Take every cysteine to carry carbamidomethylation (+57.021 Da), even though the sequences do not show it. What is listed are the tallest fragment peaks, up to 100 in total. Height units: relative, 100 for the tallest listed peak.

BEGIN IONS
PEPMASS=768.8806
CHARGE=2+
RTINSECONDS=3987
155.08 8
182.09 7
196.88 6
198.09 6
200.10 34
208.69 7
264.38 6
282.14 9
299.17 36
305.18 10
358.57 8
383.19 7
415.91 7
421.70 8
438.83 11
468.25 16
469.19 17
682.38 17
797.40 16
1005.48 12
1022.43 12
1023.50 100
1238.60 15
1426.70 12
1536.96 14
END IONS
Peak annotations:
305.18: y(3)+
468.25: y(4)+
682.38: y(6)+
797.40: y(7)+
1023.50: y(9)+
1238.60: y(11)+
200.10: b(2)+
299.17: b(3)+
1005.48: y(9)-H2O+
182.09: b(2)-H2O+
282.14: b(3)-NH3+
383.19: b(4)-NH3+
Interpretation: QAVTNPEN[Deamidated]TIYSAK 99%
Modified residues: deamidation on N8; Monoisotopic mass: 1535.7468 Da; Share of listed intensity explained: 70%; Source protein: Chaperone protein DnaK (dnaK, Q6MNF8); Observed mass: 1535.747 Da

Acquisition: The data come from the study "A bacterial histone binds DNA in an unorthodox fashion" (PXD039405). Sample details: organism: Bdellovibrio bacteriovorus; material: cells; extract: whole cell extract; method: Q Exactive, HCD, 120 min gradient. Enzyme used for proteolysis: trypsin. For these spectra the fragmentation method was HCD.